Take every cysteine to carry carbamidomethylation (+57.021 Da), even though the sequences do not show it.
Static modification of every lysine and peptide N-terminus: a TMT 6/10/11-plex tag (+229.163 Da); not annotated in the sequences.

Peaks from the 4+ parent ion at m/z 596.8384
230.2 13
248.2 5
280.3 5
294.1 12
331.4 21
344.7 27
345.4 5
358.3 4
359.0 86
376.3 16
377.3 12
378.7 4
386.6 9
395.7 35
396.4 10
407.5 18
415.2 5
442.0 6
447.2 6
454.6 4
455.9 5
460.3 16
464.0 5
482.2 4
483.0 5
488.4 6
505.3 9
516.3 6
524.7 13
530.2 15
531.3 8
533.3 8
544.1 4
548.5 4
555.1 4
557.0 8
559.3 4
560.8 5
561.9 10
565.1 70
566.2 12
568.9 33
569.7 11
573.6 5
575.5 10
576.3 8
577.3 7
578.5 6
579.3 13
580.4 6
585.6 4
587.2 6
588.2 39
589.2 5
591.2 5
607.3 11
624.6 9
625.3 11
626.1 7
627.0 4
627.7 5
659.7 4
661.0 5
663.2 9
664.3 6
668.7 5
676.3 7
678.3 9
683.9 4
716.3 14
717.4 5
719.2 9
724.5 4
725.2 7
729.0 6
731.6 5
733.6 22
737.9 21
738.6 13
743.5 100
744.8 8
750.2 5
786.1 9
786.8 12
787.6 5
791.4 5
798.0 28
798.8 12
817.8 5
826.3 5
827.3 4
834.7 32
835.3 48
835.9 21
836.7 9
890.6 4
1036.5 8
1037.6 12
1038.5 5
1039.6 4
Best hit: KEPPPELSEEEREK
Match confidence: 99%
Competing matches: none
Modifications: only the fixed ones | Monoisotopic mass: 2383.3203 Da | Precursor error: +1.7 ppm | Cleavages seen: 9 of 13 | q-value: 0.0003 | Protein match: Hsp70-Hsp90 organizing protein 2 (PAPYR_10873, A0ABQ8U510) | Protein positions: 436-449 | Observed mass: 2383.324 Da
Peak assignments:
m/z 294.1: b1^2
m/z 331.4: y3^2
m/z 359.0: b2^2
m/z 376.3: y1
m/z 395.7: y4^2
m/z 407.5: b3^2
m/z 460.3: y5^2 or y9^3
m/z 505.3: y2
m/z 625.3: b7^2 or y8^2
m/z 716.3: b2
m/z 717.4: b2 13C
m/z 733.6: b9^2
m/z 737.9: y10^2
m/z 786.8: y11^2
m/z 798.0: b10^2
m/z 835.3: y12^2

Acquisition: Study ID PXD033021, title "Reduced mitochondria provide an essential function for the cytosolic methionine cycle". The sample derives from Paratrimastix pyriformis. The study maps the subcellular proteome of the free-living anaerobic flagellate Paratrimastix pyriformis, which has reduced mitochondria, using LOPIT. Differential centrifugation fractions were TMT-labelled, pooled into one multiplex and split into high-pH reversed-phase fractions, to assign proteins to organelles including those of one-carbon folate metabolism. Enzyme used for proteolysis: trypsin. The spectra come from Orbitrap Fusion, and fragmentation was by CID. Low-resolution MS/MS; allow 0.5 m/z on fragment masses.